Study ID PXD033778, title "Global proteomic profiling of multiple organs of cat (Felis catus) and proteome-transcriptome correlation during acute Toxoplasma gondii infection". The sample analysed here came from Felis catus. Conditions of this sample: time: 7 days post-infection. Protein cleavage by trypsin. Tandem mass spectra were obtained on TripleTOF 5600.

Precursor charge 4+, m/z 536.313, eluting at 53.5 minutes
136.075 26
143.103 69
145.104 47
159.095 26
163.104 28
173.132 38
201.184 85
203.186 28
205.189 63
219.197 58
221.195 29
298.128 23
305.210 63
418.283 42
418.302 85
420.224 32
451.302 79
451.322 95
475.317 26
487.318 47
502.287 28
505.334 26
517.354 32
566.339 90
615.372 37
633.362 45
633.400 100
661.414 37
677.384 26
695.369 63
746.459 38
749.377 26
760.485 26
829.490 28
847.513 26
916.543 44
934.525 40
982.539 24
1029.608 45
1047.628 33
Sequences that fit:
1. (itraq8)-LSQLTSLLSSIEDK(itraq8) | 0.99
Calculated monoisotopic mass: 2141.2405 Da; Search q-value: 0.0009; Species: Felis catus; Precursor neutral mass: 2141.223 Da
Labelled peaks: {"intact tag": 305.210, "b1": 418.302, "y1": 451.322, "b2-18": 487.318, "b2": 505.334, "y2": 566.339, "b3-18": 615.372, "y3-18": 677.384, "b4": 746.459, "b5": 847.513, "b6-18": 916.543, "y6": 982.539, "b7-18": 1029.608, "b7": 1047.628}